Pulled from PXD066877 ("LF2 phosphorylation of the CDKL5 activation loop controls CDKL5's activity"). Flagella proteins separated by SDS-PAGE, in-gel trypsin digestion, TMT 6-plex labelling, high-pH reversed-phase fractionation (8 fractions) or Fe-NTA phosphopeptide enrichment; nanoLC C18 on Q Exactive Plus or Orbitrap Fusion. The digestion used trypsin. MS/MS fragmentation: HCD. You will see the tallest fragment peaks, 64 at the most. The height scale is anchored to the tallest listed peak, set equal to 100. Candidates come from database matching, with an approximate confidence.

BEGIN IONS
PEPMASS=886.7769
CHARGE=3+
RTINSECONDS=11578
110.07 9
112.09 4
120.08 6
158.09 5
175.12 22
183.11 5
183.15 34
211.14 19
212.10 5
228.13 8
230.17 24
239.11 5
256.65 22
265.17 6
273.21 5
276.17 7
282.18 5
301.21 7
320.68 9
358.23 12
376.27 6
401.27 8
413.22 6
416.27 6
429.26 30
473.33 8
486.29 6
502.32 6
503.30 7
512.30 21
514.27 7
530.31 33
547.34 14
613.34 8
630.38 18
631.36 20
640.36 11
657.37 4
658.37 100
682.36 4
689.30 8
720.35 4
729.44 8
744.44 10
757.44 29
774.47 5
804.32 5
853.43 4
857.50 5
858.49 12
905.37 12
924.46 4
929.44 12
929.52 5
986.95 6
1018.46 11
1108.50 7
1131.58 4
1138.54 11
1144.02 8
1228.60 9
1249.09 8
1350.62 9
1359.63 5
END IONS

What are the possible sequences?
1) (tmt)-SVSQLNASDGQNPILTDY(ph)VATR (fairly high, 90%)

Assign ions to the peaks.
y1 = 175.12, y2 = 276.17, y5 = 689.30, y6 = 804.32, y7 = 905.37, y8 = 1018.46, y10 = 1228.60, b2 = 416.27, b3 = 503.30, b4 = 631.36, b5 = 744.44, b6 = 858.49, b7 = 929.52, b9 = 1131.58, y1-NH3 = 158.09, imm(R-NH3) = 112.09, cleaved tag = 230.17